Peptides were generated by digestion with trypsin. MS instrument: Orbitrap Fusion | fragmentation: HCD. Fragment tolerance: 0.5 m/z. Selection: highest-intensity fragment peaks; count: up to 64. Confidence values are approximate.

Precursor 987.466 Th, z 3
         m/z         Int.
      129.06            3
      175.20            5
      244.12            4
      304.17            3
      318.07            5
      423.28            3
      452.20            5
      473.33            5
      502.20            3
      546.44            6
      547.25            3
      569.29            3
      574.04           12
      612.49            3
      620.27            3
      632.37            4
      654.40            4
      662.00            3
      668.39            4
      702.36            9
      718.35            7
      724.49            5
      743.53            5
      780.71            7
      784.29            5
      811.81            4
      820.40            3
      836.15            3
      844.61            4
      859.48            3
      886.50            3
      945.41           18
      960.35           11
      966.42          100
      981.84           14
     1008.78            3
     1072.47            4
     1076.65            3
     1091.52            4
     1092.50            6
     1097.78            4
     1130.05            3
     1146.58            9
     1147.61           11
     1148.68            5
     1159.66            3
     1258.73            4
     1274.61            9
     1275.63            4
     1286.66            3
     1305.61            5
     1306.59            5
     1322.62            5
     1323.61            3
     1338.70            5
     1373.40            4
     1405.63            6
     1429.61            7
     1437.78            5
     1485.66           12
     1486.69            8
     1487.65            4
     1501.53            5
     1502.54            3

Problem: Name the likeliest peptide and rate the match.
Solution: M[+15.9949]RHYEIVFM[+15.9949]VHPDQSEQVPGMIER (highly likely, 90%)

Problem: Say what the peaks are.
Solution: b7 (945.41), precursor-H2O+++ (981.84), y13 (1485.66), y6 (702.36), y13 iso1 (1486.69), b8 (1092.50), b7++ (473.33), y1 (175.20), b10 (1338.70), b13++ (844.61), y14++ (811.81), b9++ (620.27), b18++ (1130.05)

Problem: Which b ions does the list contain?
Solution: b7, b8, b9, b10, b13 and b18.

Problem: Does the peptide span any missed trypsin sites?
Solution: 1 in total, after R2.

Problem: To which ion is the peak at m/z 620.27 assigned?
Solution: m/z: 620.27 | Ion: b9++ | Description: the first 9 residues (MRHYEIVFM), charge 2+